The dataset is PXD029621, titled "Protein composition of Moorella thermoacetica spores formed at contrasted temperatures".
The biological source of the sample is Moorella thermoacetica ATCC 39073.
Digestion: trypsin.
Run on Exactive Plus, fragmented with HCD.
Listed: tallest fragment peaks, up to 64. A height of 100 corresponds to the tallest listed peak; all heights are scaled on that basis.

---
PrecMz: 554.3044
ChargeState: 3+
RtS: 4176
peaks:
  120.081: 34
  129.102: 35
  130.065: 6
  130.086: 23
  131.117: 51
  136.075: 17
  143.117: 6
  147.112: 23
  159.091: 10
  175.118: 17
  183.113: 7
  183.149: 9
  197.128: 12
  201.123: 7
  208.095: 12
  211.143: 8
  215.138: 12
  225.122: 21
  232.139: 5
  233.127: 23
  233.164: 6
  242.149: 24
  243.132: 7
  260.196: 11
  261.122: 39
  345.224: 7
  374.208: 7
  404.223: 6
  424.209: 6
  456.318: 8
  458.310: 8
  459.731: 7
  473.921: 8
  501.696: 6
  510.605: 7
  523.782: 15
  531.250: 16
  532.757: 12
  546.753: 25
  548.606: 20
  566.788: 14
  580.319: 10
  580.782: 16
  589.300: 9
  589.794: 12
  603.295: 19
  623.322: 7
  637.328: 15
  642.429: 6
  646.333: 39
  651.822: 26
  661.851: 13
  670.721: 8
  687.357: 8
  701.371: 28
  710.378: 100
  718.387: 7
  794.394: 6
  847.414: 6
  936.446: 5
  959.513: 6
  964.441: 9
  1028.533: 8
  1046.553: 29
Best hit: LQPYIPAAAELPVLK and a calcium ion in place of two protons (+37.947 Da), position not fixed by the fragments
Match confidence: 0.90
Assigned peaks: 129.102: y1-H2O, 130.086: y1-NH3, 136.075: imm. Y, 147.112: y1, 225.122: b2-NH3, 242.149: b2, 260.196: y2, 374.208: PYI internal, 404.223: y7^2+, 456.318: y4, 473.921: y13^3+, 523.782: y10^2+, 580.319: y11^2+, 661.851: y12^2+, 701.371: y13-H2O^2+, 710.378: y13^2+, 718.387: y6-H2O, 1028.533: y10-H2O, 1046.553: y10